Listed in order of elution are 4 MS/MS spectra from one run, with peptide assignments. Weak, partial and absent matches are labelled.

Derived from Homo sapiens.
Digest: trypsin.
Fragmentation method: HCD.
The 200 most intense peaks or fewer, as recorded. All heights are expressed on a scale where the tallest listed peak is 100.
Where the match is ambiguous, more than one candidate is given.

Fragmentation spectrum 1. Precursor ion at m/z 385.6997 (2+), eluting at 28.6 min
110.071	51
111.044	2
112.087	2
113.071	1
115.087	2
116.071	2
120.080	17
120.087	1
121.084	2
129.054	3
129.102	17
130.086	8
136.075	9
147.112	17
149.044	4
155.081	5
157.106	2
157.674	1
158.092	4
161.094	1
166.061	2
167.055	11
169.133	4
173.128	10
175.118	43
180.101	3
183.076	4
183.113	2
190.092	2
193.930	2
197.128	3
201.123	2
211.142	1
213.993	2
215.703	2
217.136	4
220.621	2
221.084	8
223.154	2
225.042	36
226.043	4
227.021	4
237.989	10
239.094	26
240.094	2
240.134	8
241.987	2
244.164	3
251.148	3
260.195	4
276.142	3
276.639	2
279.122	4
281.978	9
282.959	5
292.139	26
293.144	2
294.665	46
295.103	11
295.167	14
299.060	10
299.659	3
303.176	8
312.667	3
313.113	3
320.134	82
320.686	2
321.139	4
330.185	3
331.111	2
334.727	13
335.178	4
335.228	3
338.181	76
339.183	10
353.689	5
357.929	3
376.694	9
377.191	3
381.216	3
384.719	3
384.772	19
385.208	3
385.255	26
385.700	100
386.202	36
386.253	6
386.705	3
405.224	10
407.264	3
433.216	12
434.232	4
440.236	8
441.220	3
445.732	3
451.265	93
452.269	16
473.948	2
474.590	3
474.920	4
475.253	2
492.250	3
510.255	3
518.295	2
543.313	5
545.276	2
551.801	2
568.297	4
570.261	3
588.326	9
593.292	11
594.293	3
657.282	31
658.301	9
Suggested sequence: [Gln->pyro-Glu]-QAHLYR (fairly confident)
Monoisotopic mass: 769.3871 Da
Error: -2.9 ppm
Bond coverage: 5 of 5
Species: Homo sapiens
Stretches of unproven order: none
Fragment matches:
immonium H	110.071
immonium R-NH3	112.087
immonium Y	136.075
a2	155.081
y1-H2O	157.106
y1-NH3	158.092
y1	175.118
b2	183.076
int(HL-CO)	223.154
int(HL)	251.148
a3	292.139
a3 M+1	293.144
y4++	294.665
y4++ M+1	295.167
b3	320.134
b3 M+1	321.139
y5++	330.185
y2	338.181
y2 M+1	339.183
parent-H2O++	376.694
parent++	385.700
parent++ M+1	386.202
parent++ M+2	386.705
a4	405.224
b4	433.216
y3	451.265
y3 M+1	452.269
y4	588.326

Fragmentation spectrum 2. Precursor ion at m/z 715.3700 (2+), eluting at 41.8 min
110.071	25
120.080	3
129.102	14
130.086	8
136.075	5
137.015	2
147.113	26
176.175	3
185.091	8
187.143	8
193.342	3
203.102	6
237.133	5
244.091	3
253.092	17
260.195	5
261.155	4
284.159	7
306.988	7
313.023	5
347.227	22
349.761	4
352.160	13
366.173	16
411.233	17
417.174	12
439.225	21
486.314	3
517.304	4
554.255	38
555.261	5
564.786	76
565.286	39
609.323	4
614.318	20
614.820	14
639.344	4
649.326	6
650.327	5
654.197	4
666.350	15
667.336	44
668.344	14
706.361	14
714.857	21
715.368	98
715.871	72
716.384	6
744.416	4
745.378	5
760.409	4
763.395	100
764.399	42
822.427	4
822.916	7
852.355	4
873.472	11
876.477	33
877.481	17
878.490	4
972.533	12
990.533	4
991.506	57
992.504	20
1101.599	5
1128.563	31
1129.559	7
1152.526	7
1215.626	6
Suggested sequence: TTVHN[Deamidated]IPGFDSIK (confident)
Monoisotopic mass: 1428.7249 Da
Error: +0.4 ppm
Bond coverage: 10 of 12
Species: Homo sapiens
Stretches of unproven order: F9-D10
Fragment matches:
immonium H	110.071
immonium F	120.080
y1-H2O	129.102
y1-NH3	130.086
y1	147.113
b2-H2O	185.091
b2	203.102
int(VH)	237.133
int(HN[Deamidated])	253.092
y2	260.195
b3-H2O	284.159
y3	347.227
int(VHN[Deamidated])	352.160
int(HN[Deamidated]I)	366.173
a4	411.233
int(PGFD)	417.174
b4	439.225
b5	554.255
b5 M+1	555.261
y10++	564.786
y10++ M+1	565.286
y5	609.323
y11++	614.318
y11++ M+1	614.820
a6	639.344
b6-H2O	649.326
b6-H2O M+1	650.327
y6	666.350
b6	667.336
b6 M+1	668.344
parent-H2O++	706.361
parent++	715.368
parent++ M+1	715.871
y7-H2O	745.378
y7	763.395
y7 M+1	764.399
y8	876.477
y8 M+1	877.481
y8 M+2	878.490
y9	991.506
y9 M+1	992.504
y10	1128.563
y10 M+1	1129.559
b11-H2O	1152.526

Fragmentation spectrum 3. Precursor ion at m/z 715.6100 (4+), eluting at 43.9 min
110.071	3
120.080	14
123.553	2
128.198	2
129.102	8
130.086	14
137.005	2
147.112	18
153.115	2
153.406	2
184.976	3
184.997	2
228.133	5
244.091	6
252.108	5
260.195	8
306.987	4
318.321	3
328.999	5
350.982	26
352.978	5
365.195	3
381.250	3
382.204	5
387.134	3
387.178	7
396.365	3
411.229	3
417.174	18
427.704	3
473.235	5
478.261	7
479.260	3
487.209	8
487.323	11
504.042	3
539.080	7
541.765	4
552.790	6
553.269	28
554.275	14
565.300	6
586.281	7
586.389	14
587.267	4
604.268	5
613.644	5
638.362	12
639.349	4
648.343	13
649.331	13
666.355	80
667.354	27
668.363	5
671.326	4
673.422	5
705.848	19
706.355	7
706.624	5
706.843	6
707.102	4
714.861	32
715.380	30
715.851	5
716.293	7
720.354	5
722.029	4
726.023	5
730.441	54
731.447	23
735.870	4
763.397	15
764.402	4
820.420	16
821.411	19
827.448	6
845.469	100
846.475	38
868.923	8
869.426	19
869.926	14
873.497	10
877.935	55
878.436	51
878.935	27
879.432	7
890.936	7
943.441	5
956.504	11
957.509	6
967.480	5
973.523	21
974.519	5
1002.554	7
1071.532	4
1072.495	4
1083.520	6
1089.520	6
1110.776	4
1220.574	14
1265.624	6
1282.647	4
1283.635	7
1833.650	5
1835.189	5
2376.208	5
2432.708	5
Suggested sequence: TTVHNIPGFDSIKETNMQDGSVQVIK picked at isotope +1 (leaning) / TTVHNIPGFDSIKETN[Deamidated]MQDGSVQVIK (doubtful)
The extra dalton could be deamidation or an isotope peak.
Species: Homo sapiens
Fragment matches under the best match:
immonium H	110.071
immonium F	120.080
y1-H2O	129.102
y1-NH3	130.086
y1	147.112
int(NI)	228.133
int(QD)	244.091
int(HN)	252.108
y2	260.195
b7++	382.204
int(PGFD)	417.174
int(KETN)	473.235
y9-H2O++	478.261
y4	487.323
b10++	541.765
y10++	552.790
b5	553.269
b5 M+1	554.275
y5	586.389
a6	638.362
b6-H2O	648.343
b6-NH3	649.331
b6	666.355
b6 M+1	667.354
b6 M+2	668.363
y6	673.422
y7	730.441
y7 M+1	731.447
b7	763.397
b7 M+1	764.402
b8	820.420
y8-H2O	827.448
y8	845.469
y8 M+1	846.475
b16-H2O++	868.923
b16-NH3++	869.426
b16-NH3++ M+1	869.926
b16++	877.935
b16++ M+1	878.436
b16++ M+2	878.935
b16++ M+3	879.432
b17++	943.441
y9-NH3	956.504
y9-NH3 M+1	957.509
b9	967.480
y9	973.523
y9 M+1	974.519
b12-NH3	1265.624
b12	1282.647

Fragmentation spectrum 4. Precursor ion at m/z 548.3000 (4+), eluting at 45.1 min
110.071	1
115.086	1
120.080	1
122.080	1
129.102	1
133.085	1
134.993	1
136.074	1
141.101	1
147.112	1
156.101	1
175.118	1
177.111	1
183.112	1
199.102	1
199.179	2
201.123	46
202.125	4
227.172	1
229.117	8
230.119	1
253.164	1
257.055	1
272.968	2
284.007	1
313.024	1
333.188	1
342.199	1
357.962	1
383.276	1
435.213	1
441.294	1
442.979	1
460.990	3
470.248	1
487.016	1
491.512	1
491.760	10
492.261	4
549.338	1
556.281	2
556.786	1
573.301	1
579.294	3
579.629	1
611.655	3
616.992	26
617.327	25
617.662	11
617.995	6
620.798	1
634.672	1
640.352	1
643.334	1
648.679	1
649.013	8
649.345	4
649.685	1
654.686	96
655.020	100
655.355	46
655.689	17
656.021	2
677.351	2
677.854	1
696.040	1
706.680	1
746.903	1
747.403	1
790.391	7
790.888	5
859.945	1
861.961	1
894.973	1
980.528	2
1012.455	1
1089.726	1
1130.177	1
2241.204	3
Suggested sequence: DILLRPELEELRN[Deamidated]KHSAR (tentative) / DILLRPELEELRNKHSAR picked at isotope +1 (doubtful)
The extra dalton could be deamidation or an isotope peak.
Fragment matches under the best match:
immonium H	110.071
y1	175.118
a2	201.123
a2 M+1	202.125
b2	229.117
b2 M+1	230.119
y3	333.188
b3	342.199
int(LLR)	383.276
y4	470.248
b16+++	649.013
b16+++ M+1	649.345
b16+++ M+2	649.685
y14-NH3++	859.945